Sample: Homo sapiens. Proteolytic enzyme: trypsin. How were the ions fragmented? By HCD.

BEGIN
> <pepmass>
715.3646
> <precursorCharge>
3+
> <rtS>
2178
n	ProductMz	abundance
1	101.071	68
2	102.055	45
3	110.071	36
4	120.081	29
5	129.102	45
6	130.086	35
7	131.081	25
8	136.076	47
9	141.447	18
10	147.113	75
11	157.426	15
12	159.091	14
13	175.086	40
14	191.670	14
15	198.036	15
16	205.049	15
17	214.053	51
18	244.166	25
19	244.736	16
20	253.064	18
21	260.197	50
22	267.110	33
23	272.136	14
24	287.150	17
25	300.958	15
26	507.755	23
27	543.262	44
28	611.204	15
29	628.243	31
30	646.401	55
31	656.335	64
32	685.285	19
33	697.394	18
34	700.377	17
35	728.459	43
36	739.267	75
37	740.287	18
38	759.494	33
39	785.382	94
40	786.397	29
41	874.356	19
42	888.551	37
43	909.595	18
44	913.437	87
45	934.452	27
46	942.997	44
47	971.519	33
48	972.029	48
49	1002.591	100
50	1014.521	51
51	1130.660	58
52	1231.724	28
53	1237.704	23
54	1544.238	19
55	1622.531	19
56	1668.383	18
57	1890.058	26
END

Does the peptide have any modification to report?
The answer is no.

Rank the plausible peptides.
ERQELEQTQNELTRELK, near certain

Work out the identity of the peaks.
101.071 is Imm-Q; 102.055 is a1; 129.102 is y1-H2O; 130.086 is y1-NH3; 147.113 is y1; 260.197 is y2; 507.755 is b8++; 543.262 is b4; 646.401 is y5; 656.335 is b5; 785.382 is b6; 913.437 is b7; 934.452 is b15-NH3++

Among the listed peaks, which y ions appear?
y1, y2 and y5.

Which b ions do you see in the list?
b4, b5, b6, b7 and b8.

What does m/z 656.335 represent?
The peak at m/z 656.335 comes from b5, that is, the first 5 residues (ERQEL), charge 1+.